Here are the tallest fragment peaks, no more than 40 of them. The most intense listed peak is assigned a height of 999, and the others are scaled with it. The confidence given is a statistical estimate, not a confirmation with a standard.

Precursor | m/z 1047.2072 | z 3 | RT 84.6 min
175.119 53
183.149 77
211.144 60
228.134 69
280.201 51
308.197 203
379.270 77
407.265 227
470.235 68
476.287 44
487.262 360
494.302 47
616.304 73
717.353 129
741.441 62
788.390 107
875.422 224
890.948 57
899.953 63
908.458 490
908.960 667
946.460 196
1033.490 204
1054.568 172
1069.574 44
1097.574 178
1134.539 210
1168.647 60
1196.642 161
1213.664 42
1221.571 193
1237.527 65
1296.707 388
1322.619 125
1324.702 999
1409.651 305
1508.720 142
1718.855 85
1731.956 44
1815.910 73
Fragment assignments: 175.119 is y1 | 183.149 is int PL-28 | 211.144 is int PL | 228.134 is b2 | 308.197 is int PPI | 407.265 is int PPIV | 470.235 is y4-17 | 487.262 is y4 | 616.304 is y5 | 717.353 is y6 | 741.441 is b6 | 788.390 is y7 | 875.422 is y8 | 899.953 is y18-17^2 | 908.458 is y18^2 | 908.960 is y18^2 M+1 | 946.460 is y9 | 1033.490 is y10 | 1054.568 is b9 | 1097.574 is b21^2 | 1134.539 is y11 | 1168.647 is a11 | 1196.642 is b11 | 1221.571 is y12 | 1296.707 is a12 | 1322.619 is y13 | 1324.702 is b12 | 1409.651 is y14 | 1508.720 is y15 | 1718.855 is y17 | 1815.910 is y18
Leading candidate: INPLFRPTDAAQPPIVSTSTSASATEPTNR (prob. 0.99)
PTMs: none
Calculated monoisotopic mass: 3138.5946 Da
Mass error: +1.7 ppm
Bond coverage: 19 of 29
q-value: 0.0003
Protein match: Transcription factor-like protein EUC1 (EUC1, Q04461)
Protein positions: 61-90
Observed mass: 3138.600 Da
Order not shown by the fragments: I1-N2, P3-R6, P7-D9, P14-I15, P27-N29

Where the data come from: Taxon: Saccharomyces cerevisiae. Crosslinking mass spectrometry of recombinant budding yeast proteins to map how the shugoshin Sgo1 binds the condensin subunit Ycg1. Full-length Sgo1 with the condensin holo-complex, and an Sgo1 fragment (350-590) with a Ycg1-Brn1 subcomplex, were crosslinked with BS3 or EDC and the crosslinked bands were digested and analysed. Peptides were produced with trypsin as the protease. Measured on Orbitrap Fusion Lumos.